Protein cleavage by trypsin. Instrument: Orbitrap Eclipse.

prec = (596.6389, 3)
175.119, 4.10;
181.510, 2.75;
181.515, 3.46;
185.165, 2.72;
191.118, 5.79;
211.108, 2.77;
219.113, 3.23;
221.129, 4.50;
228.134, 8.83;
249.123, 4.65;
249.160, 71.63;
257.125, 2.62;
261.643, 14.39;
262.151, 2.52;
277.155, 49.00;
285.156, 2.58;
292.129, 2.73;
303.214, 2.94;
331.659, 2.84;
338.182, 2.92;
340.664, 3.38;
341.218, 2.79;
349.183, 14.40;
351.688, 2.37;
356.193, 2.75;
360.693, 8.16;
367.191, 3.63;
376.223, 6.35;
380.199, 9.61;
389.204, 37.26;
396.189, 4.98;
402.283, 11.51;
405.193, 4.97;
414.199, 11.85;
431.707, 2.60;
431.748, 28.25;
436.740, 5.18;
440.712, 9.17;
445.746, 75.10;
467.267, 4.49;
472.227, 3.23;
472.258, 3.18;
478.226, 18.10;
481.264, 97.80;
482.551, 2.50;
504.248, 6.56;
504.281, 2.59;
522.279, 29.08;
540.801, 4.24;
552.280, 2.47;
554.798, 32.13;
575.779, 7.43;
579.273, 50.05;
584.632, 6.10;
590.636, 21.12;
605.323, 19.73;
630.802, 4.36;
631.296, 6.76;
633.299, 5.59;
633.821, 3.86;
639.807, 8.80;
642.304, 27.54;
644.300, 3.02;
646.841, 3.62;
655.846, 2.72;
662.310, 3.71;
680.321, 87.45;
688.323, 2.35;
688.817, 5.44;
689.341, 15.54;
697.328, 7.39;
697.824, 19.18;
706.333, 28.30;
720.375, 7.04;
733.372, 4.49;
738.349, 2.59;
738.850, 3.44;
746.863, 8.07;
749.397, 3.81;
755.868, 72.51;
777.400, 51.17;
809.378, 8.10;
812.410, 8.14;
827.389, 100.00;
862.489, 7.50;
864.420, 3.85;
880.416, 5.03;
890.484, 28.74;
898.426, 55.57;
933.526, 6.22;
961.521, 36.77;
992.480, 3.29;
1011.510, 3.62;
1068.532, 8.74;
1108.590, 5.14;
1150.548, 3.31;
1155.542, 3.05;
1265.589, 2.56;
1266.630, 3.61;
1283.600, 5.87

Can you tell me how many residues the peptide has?
It contains 16 residues.

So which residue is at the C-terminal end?
Arginine, i.e. R.

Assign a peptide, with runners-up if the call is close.
1) HRLDPTGLAFTTESSR (high)

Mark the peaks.
175.119 y1, 262.151 y2, 349.183 y3, 478.226 y4, 579.273 y5, 680.321 y6, 340.664 y6²⁺, 827.389 y7, 414.199 y7²⁺, 898.426 y8, 1011.510 y9, 1068.532 y10, 1266.630 y12, 633.821 y12²⁺, 522.279 b4, 261.643 b4²⁺, 720.375 b6, 360.693 b6²⁺, 777.400 b7, 389.204 b7²⁺, 890.484 b8, 445.746 b8²⁺, 961.521 b9, 481.264 b9²⁺, 1108.590 b10, 554.798 b10²⁺, 605.323 b11²⁺, 655.846 b12²⁺, 662.310 y6-H2O, 331.659 y6-H2O²⁺, 809.378 y7-H2O, 405.193 y7-H2O²⁺, 880.416 y8-H2O, 440.712 y8-H2O²⁺, 351.688 b6-H2O²⁺, 380.199 b7-H2O²⁺, 436.740 b8-H2O²⁺, 472.258 b9-H2O²⁺, 646.841 b12-H2O²⁺, 862.489 a8, 933.526 a9, 590.636 p-H2O³⁺, 191.118 internal AF-CO, 219.113 internal AF, 221.129 internal FT-CO, 249.123 internal FT